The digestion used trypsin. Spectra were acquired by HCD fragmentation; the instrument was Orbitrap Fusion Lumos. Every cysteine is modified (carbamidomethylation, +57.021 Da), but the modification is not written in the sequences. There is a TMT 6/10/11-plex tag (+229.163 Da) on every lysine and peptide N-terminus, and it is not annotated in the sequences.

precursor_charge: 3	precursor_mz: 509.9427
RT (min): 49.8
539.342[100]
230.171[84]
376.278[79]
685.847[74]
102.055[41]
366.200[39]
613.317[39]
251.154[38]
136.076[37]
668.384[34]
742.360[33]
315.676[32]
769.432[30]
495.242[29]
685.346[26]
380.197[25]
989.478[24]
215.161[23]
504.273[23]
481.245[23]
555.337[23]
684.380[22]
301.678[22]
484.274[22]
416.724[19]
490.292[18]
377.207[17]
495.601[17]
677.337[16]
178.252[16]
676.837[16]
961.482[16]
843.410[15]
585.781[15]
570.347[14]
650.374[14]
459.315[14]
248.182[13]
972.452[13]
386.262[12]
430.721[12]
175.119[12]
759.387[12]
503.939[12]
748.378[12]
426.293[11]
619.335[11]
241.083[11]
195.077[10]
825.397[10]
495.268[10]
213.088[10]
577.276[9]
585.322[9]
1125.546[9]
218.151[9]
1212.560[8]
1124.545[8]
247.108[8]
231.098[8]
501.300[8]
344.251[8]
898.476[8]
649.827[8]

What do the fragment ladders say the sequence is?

Charge 3+ and m/z 509.9427 put the neutral mass of the precursor at 1526.806 Da.

y fragments, read from the C-terminus, starting with one water and one proton (19.018):
y1 376.278: +357.260 = K(+229.16)
y2 539.342: +163.064 = Y
y3 668.384: +129.042 = E
y4 769.432: +101.048 = T
y5 898.476: +129.044 = E
The gap from the last y ion to the whole peptide (MH+) is 629.34, which corresponds to an unassigned stretch

b series (read from the N-terminus; start 1.007, a proton):
b2 501.300: +500.293 = possibly D + R, after taking off the terminal +229.16 (order not shown)
b4 759.387: +258.087 = tentatively E + E
b6 989.478: +230.091 = possibly E + T, or M + V (order not shown)
End of the b ladder to MH+ - H2O: 520.32 = possibly K(+229.16) + Y (order not shown)

From b 501.300, y 898.476 and the neutral mass: 129.04 = E

These singly charged ions give only part of the sequence: (500.293 Da)EETEYK.

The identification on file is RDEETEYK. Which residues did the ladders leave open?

- [+229.1629]-RD: calculated 500.291, observed 500.293
Whole peptide: calculated 1526.798 Da, measured 1526.806.

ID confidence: high
Ions assigned:
immonium E 102.055
immonium Y 136.076
internal ET-H2O 213.088
whole tag 230.171
internal ET 231.098
b2++ 251.154
b3++ 315.676
y1+ 376.278
b4++ 380.197
b5++ 430.721
b2-NH3+ 484.274
b6++ 495.242
b2+ 501.300
p-H2O+++ 503.939
y2+ 539.342
b3-NH3+ 613.317
y3-H2O+ 650.374
y3+ 668.384
b4-NH3+ 742.360
b4+ 759.387
y4+ 769.432
b5-NH3+ 843.410
y5+ 898.476
a6+ 961.482
b6-NH3+ 972.452
b6+ 989.478
y7-H2O+ 1124.545
y7-H2O+ M+1 1125.546